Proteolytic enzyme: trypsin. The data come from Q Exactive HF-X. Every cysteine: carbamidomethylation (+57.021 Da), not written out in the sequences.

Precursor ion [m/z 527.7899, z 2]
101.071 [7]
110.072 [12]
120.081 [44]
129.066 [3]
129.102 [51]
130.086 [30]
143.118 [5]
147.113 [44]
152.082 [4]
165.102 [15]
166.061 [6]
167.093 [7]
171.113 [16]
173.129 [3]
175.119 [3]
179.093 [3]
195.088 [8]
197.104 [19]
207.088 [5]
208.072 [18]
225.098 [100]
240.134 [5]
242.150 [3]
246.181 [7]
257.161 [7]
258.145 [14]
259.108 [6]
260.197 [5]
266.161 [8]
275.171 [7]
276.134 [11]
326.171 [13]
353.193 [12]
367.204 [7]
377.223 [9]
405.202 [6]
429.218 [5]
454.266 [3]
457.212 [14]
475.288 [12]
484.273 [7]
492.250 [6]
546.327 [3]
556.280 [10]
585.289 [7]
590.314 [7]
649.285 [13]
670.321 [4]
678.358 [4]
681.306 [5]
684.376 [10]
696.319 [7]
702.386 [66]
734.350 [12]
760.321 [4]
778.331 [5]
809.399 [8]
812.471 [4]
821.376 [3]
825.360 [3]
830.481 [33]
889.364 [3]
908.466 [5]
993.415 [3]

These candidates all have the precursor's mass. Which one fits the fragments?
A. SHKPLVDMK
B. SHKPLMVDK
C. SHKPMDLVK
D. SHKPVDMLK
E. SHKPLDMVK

SHKPLDMVK, candidate E. Matched b and y ions: 8 for A, 8 for B, 11 for C, 8 for D and 13 for E.

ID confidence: confident
Fragment assignments:
| m/z | ion |
|---|---|
| 110.072 | immonium H |
| 129.102 | y1-H2O |
| 130.086 | y1-NH3 |
| 147.113 | y1 |
| 197.104 | a2 |
| 207.088 | b2-H2O |
| 225.098 | b2 |
| 246.181 | y2 |
| 266.161 | int. HK |
| 326.171 | int. PLD |
| 353.193 | b3 |
| 377.223 | y3 |
| 405.202 | b7++ |
| 454.266 | int. KPLD |
| 457.212 | int. PLDM |
| 484.273 | y8++ |
| 492.250 | y4 |
| 556.280 | int. PLDMV |
| 678.358 | b6 |
| 684.376 | y6-H2O |
| 702.386 | y6 |
| 809.399 | b7 |
| 812.471 | y7-H2O |
| 830.481 | y7 |
| 908.466 | b8 |